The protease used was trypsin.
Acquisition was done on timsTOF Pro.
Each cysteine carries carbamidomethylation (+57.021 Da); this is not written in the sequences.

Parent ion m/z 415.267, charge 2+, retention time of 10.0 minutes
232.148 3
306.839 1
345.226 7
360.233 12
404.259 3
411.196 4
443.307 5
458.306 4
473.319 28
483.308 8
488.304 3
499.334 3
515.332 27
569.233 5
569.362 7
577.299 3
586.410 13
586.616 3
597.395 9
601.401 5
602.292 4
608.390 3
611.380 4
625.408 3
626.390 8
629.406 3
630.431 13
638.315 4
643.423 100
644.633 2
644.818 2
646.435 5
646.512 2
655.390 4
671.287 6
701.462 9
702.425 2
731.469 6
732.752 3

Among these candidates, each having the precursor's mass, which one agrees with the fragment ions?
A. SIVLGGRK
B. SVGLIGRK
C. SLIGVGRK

Candidate B: SVGLIGRK. The b and y ions that match come to 2 for A, 4 for B and 2 for C.

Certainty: probable
Interpreted peaks:
360.233,y3+
473.319,y4+
586.410,y5+
626.390,y6-NH3+
643.423,y6+